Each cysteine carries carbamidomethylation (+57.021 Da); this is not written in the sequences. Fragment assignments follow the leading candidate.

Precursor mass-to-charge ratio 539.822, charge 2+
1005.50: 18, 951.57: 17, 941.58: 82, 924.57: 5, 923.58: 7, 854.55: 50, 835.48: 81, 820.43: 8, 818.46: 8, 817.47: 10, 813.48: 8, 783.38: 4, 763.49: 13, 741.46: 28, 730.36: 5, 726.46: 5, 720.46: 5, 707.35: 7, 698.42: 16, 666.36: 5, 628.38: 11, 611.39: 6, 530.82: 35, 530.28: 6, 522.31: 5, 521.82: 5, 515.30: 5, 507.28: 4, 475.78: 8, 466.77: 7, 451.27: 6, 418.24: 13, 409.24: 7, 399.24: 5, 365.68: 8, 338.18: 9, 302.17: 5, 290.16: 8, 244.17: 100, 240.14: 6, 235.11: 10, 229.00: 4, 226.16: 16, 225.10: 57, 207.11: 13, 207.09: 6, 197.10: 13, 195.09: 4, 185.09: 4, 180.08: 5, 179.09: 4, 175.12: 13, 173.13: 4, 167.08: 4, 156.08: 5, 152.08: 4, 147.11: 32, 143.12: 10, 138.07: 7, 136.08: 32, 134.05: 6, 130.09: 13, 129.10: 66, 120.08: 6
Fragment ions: y(1)-H2O 129.10, y(1)-NH3 130.09, y(1) 147.11, a(2) 197.10, b(2)-H2O 207.09, b(2) 225.10, y(2)-H2O 226.16, y(2) 244.17, b(3) 338.18, b(7)-H2O++ 409.24, b(7)++ 418.24, b(4) 451.27, b(8)++ 466.77, y(4) 515.30, precursor-H2O++ 530.82, y(5) 628.38, b(6) 720.46, y(6) 741.46, b(7)-H2O 817.47, b(7)-NH3 818.46, b(7) 835.48, y(7) 854.55, y(8) 941.58
Peptide call: HSIILRDPK 0.99
PTMs: none
Calculated mass: 1077.6295 Da
Share of listed intensity explained: 67%
Bonds covered: 8 of 8
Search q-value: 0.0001
Order not shown by the fragments: none

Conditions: The sample: organism: Metallosphaera javensis; material: whole cells; treatment: none (host monoculture). Peptides were generated by digestion with trypsin. Spectra from Orbitrap Exploris 480, fragmentation method HCD.